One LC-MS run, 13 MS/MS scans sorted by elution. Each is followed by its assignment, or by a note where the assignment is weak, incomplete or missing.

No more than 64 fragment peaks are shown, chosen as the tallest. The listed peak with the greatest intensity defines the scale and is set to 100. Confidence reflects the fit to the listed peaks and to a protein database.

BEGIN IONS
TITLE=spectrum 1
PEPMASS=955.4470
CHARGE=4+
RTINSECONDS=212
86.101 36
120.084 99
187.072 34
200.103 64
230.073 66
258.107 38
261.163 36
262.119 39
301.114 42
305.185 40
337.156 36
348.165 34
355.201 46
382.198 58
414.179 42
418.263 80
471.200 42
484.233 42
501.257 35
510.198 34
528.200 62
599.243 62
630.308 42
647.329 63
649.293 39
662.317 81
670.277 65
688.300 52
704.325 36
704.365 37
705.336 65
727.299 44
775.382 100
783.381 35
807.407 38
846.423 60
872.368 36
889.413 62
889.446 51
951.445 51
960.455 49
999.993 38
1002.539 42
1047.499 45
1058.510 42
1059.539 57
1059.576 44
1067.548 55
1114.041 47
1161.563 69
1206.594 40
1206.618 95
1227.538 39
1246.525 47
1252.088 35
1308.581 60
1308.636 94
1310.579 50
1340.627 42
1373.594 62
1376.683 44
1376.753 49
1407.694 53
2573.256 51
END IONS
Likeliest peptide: QASITM[Oxidation]GPSGN[Deamidated]GGAAGAFLDAALAQHVFNSANAGNDLSAK
Assignment confidence: 45%
Other contenders: QASITM[Oxidation]GPSGNGGAAGAFLDAALAQHVFNSANAGNDLSAK at M+1, 10%; another sequence or form, 45%
Either deamidation, or the instrument picked a heavier isotope.
Measured neutral mass: 3817.759 Da
Fragment ions (best match): y8 775.38, y13 1308.64, y4 418.26, y12 1161.56, int. GN[Deamidated]G 230.07, b7 705.34, b2 200.10, y6 647.33, b9 889.41, b4-H2O 382.20, y14 1407.69, b7-NH3 688.30, y26 2573.26, y9 889.45, b16-CH4SO 1310.58, y10 960.46, y22++ 1114.04, b14 1246.53, y11 1047.50, b5-NH3 484.23, int. N[Deamidated]GGA 301.11, y6-NH3 630.31, y3 305.19, y20++ 999.99, int. DAA 258.11, y7 704.37, b9-NH3 872.37, b5 501.26

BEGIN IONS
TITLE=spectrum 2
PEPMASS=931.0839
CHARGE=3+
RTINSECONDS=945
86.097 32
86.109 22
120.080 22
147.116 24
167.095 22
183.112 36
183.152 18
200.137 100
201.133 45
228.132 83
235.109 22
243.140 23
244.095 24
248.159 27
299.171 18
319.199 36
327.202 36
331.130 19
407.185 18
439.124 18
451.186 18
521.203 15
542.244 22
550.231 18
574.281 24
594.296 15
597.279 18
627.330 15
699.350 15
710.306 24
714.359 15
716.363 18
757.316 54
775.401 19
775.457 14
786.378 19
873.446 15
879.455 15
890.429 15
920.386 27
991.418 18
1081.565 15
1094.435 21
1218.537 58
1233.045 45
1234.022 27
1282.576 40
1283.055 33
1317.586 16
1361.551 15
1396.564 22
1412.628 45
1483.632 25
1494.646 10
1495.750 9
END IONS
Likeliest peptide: NLVGGEDFFTDLAH[Carbamidomethyl]LNAYC[Carbamidomethyl]YDATK
Assignment confidence: 35%
Other contenders: another sequence or form, 65%
Measured neutral mass: 2790.230 Da
Fragment ions: a2 200.14, b2 228.13, y10 1218.54, y6 757.32, y21++ 1233.05, y11 1412.63, y22++ 1282.58, b3 327.20, y3 319.20, immonium L/I 86.10, y7 920.39, y2 248.16, int. GGE 244.10, immonium F 120.08, int. AY 235.11, int. LNA 299.17, y5 597.28, y8 991.42

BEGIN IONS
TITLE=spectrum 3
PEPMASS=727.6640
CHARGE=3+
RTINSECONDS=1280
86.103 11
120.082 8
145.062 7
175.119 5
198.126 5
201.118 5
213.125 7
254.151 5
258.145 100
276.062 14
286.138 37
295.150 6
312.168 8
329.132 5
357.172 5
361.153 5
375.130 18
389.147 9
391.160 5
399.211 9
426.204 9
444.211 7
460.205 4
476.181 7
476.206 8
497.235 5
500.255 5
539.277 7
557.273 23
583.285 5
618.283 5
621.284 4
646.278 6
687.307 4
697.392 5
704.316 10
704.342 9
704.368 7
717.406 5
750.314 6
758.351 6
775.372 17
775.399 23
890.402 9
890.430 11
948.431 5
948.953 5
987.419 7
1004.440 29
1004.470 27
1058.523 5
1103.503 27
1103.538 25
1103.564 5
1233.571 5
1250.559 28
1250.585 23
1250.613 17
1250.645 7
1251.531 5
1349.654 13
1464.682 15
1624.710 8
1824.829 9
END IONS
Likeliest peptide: [Carbamidomethyl]-DLASLC[Carbamidomethyl]DVFVNDAFGTSHR
Assignment confidence: 70%
Other contenders: D[Carbamidomethyl]LASLC[Carbamidomethyl]DVFVNDAFGTSHR, 5%; another sequence or form, 25%
The peaks do not settle the modification site.
Measured neutral mass: 2179.970 Da
Fragment ions (best match): a2 258.15, b2 286.14, y9 1004.44, y10 1103.54, y11 1250.59, y5 557.27, int. C[Carbamidomethyl]DV 375.13, y7 775.37, y13 1464.68, int. C[Carbamidomethyl]D 276.06, y12 1349.65, y6 704.34, y3 399.21, y8 890.40, y16 1824.83, int. LC[Carbamidomethyl]D 389.15, b4-H2O 426.20, immonium F 120.08, b14 1624.71, y9-NH3 987.42, int. SLC[Carbamidomethyl]D 476.18, b5-H2O 539.28, b4 444.21, a1 145.06, y7-NH3 758.35, y2-NH3 295.15, y4 500.26, y1 175.12, b3 357.17, y11-NH3 1233.57, y17++ 948.43, int. SLC[Carbamidomethyl] 361.15, int. DAFG 391.16, y6-NH3 687.31

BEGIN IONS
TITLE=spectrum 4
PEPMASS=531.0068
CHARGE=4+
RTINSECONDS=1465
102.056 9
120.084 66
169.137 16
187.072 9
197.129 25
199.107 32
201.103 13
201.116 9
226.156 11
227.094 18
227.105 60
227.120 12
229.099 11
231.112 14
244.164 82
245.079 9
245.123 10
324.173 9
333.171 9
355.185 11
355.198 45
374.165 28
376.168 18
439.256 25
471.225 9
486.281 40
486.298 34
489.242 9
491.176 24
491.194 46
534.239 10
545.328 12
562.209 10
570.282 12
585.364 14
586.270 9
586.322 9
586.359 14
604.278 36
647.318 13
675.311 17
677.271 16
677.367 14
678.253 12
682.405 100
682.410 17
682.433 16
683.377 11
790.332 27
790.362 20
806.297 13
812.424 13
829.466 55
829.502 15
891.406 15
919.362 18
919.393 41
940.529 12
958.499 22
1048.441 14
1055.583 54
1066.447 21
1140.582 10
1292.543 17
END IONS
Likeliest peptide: unidentified
Measured neutral mass: 2119.998 Da

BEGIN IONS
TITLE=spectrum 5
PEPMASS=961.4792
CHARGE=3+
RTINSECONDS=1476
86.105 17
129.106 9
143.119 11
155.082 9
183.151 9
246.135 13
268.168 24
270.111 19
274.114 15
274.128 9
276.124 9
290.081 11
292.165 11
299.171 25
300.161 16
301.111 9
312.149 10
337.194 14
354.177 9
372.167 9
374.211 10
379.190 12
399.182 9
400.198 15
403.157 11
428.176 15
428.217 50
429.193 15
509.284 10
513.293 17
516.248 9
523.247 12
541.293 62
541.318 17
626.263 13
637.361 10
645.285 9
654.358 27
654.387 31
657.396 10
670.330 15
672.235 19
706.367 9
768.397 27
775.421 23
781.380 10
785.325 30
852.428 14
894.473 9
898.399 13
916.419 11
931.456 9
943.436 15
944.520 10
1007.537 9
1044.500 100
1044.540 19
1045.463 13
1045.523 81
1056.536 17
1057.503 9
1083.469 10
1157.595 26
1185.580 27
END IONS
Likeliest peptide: [Carbamidomethyl]-LQEIIC[Carbamidomethyl]EIEPGLC[Carbamidomethyl]LIPGDSGEEILK
Assignment confidence: 40%
Other contenders: another sequence or form, 60%
Measured neutral mass: 2881.416 Da
Fragment ions: b4 541.29, b3 428.22, b5 654.39, b9 1185.58, y11 1157.60, b2 299.17, int. PGL 268.17, y7 775.42, int. PGD 270.11, y10 1044.54, b8 1056.54, a1 143.12, b5-NH3 637.36, int. EIIC[Carbamidomethyl] 516.25

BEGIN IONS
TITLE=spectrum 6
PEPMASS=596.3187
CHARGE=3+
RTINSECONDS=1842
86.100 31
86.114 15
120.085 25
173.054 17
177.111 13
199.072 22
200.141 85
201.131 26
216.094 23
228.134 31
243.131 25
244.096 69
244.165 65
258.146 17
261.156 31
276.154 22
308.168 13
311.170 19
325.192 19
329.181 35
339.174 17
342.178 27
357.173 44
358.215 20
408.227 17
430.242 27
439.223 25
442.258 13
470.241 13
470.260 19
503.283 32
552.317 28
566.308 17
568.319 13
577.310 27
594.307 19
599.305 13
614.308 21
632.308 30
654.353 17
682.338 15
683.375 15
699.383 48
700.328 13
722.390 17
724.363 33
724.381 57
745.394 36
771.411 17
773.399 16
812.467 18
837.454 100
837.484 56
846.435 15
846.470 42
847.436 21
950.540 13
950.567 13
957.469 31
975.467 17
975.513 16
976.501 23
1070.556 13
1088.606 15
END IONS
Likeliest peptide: [Carbamidomethyl]-GINPLFLETLENLEK
Assignment confidence: 75%
Other contenders: another sequence or form, 25%
Measured neutral mass: 1785.934 Da
Fragment ions: a2 200.14, b6 699.38, y7 846.47, y4 503.28, b2 228.13, b5 552.32, b3 342.18, b4 439.22, y2 276.15, y5-H2O 614.31, int. PLF 358.22, int. LENL 470.26, b7 812.47, y2-H2O 258.15, y13-H2O++ 771.41, y8 975.51, y9-H2O 1070.56

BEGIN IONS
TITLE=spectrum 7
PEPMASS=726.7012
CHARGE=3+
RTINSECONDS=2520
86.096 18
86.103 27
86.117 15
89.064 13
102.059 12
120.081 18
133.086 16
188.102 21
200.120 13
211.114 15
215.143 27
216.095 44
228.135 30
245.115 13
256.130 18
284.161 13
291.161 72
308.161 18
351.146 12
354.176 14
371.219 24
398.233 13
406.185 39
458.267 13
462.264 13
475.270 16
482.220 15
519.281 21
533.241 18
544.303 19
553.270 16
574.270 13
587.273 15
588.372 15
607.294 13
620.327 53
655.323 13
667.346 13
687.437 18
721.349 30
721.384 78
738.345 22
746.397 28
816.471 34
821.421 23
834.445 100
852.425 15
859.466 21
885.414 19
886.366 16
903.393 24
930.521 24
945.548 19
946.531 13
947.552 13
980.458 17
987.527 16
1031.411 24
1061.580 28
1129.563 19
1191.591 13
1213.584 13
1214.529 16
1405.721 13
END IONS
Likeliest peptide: NTTQSLEEITNIITTIDSK[Carbamidomethyl]
Assignment confidence: 30%
Other contenders: NTTQSLEEITNIITTID[Carbamidomethyl]SK, 5%; another sequence or form, 65%
The peaks do not settle the modification site.
Measured neutral mass: 2177.082 Da
Fragment ions (best match): y7 834.45, y6 721.38, y2 291.16, y5 620.33, b2 216.10, y9 1061.58, y8-NH3 930.52, b8 903.39, a2 188.10, y4 519.28, immonium L/I 86.10, b8-NH3 886.37, b11-NH3 1214.53, b11-H2O 1213.58, y8 947.55

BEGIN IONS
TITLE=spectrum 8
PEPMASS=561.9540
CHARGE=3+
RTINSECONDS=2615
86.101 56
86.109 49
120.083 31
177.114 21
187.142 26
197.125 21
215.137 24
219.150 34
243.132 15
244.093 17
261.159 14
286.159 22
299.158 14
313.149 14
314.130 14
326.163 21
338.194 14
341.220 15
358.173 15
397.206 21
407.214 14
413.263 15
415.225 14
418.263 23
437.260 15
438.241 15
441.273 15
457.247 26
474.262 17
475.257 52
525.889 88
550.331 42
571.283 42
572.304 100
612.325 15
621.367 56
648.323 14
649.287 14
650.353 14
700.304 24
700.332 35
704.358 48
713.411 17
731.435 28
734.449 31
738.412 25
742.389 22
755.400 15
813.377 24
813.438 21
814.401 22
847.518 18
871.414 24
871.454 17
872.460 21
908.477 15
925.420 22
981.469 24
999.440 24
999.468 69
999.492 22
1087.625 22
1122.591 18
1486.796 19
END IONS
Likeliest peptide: VFLDPLGEIQ[Deamidated]NFYK
Assignment confidence: 90%
Other contenders: VFLDPLGEIQN[Deamidated]FYK, 5%
The peaks do not settle the modification site.
PTMs: deamidation on Q10
Formula: C81H118N16O23
Precursor mass error: -9.1 ppm
Intensity explained: 29%
Measured neutral mass: 1682.840 Da
Fragment ions (best match): b5 572.30, y8 999.47, b4 475.26, y4 571.28, y5 700.33, a2 219.15, immonium F 120.08, y3 457.25, y8-H2O 981.47, y7-NH3 925.42, int. PLGE 397.21, b8 871.45, y6++ 407.21

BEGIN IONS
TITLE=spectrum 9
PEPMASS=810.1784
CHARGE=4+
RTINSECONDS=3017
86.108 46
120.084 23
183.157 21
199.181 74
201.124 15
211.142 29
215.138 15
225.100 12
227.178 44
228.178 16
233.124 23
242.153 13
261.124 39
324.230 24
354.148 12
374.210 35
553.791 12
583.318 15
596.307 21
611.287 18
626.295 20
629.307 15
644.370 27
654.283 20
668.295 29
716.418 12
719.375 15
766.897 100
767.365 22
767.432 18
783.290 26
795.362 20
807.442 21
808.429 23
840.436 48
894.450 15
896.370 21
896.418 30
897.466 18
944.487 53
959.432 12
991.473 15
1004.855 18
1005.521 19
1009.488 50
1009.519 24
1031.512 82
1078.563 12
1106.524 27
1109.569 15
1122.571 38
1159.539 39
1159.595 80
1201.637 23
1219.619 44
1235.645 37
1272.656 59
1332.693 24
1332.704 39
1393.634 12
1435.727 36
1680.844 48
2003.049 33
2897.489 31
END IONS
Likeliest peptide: ILLTGN[Deamidated]SHGVELPLIFPYIQSHYQEVLR
Assignment confidence: 65%
Other contenders: another sequence or form, 35%
Measured neutral mass: 3236.684 Da
Fragment ions: y12++ 766.90, y8 1031.51, y9 1159.60, a2 199.18, y10 1272.66, y7 944.49, y13++ 840.44, b2 227.18, int. PY 261.12, b13 1332.70, b11 1122.57, b12 1235.65, y11 1435.73, y16 2003.05, int. LP 211.14, y5 644.37, immonium F 120.08, y6 807.44, b9 894.45, int. LT 215.14

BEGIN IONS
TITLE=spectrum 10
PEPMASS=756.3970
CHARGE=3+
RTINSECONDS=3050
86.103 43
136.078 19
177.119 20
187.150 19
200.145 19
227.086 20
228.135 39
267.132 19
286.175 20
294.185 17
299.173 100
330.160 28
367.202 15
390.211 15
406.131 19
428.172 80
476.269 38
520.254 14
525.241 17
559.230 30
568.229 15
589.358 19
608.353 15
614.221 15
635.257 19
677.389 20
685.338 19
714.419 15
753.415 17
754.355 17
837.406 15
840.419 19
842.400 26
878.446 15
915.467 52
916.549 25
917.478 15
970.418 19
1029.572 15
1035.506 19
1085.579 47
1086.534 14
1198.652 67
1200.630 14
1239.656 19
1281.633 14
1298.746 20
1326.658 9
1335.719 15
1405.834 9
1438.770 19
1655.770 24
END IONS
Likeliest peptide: [Carbamidomethyl]-AVAIPSQDMVLGLYYLSLEK
Assignment confidence: 40%
Other contenders: another sequence or form, 60%
Measured neutral mass: 2266.169 Da
Fragment ions: b3 299.17, y10 1198.65, y7 915.47, y9 1085.58, b2 228.14, y4 476.27, y5-H2O++ 286.18, y5 589.36, b12 1239.66, immonium Y 136.08, b13-NH3 1335.72

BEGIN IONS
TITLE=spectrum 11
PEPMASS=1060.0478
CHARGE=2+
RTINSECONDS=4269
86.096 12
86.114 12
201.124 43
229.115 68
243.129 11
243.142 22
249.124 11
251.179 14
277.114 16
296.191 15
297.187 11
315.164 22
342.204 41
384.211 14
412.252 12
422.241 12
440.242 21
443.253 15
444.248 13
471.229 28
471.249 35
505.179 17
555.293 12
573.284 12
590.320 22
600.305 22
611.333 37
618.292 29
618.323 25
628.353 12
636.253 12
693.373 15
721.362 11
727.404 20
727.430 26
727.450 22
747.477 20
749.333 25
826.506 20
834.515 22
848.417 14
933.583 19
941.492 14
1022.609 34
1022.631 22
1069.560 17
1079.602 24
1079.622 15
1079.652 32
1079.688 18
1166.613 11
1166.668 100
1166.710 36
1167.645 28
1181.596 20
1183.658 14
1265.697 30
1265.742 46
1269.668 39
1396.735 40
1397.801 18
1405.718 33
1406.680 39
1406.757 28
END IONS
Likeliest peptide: GIDSNLIHSLQSISLSMFR at M+1
Assignment confidence: 50%
Other contenders: AC[Carbamidomethyl]LKRLNAGIEIEAFEER, 20%; another sequence or form, 30%
More than one peptide fits the precursor and some of the fragments.
Measured neutral mass: 2118.081 Da (M+1 peak)
Fragment ions (best match): y12 1405.72, b6 600.31, immonium L/I 86.10

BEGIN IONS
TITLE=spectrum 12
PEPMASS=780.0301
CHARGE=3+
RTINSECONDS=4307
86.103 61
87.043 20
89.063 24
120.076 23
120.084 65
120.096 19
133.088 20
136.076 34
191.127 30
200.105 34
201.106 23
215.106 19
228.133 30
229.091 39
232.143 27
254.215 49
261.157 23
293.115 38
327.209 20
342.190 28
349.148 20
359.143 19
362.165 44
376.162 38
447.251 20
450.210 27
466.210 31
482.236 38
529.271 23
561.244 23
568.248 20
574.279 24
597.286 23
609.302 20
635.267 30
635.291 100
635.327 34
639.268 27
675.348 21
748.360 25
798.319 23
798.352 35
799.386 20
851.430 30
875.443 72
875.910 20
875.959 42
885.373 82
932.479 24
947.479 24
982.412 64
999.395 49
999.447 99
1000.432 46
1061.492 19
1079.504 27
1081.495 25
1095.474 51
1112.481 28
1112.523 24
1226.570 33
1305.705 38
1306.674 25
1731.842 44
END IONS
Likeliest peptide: GAAFYQ[Deamidated]VINNFINSYGQDTSK
Assignment confidence: 80%
Other contenders: another sequence or form, 20%
Measured neutral mass: 2337.068 Da
Fragment ions: y6 635.29, y9 999.45, y8 885.37, y9-NH3 982.41, y10-NH3 1095.47, y7 798.35, immonium Y 136.08, b3 200.11, b11 1226.57, b8 851.43, y4 450.21, b10 1079.50, b6 639.27, y10 1112.52, y5-NH3 561.24, int. YGQ 349.15, b10-H2O 1061.49

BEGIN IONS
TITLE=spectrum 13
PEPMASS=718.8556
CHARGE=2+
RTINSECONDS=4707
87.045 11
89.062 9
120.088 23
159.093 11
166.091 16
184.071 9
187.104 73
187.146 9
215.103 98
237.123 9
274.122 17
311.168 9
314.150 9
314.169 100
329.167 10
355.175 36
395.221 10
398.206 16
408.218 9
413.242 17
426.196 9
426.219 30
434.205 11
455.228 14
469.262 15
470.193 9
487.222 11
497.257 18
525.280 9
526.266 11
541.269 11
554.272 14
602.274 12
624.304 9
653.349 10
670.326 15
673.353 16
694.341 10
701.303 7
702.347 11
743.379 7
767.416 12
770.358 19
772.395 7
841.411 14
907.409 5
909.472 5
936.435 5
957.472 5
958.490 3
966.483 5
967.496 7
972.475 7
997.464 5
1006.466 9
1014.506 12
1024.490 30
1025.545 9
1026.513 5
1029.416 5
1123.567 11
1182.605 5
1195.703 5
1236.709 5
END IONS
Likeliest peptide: DVVVPAWAAGFSAF
Assignment confidence: 80%
Other contenders: another sequence or form, 20%
Measured neutral mass: 1435.697 Da
Fragment ions: b3 314.17, b2 215.10, a2 187.10, int. PAW 355.18, y10 1024.49, b4 413.24, y7 670.33, int. PAWAAG 554.27, b7 767.42, immonium W 159.09, y11 1123.57, y2 237.12, y10-H2O 1006.47, b9 909.47, b12-H2O 1182.61

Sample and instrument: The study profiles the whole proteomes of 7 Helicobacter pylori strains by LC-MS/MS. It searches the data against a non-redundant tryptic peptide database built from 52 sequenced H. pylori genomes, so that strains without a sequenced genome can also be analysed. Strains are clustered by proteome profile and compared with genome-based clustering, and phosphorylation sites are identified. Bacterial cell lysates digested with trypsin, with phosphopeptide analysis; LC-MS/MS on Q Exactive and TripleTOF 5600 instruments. Recorded for this sample: organism: Helicobacter pylori. Enzymatic digestion was performed using trypsin.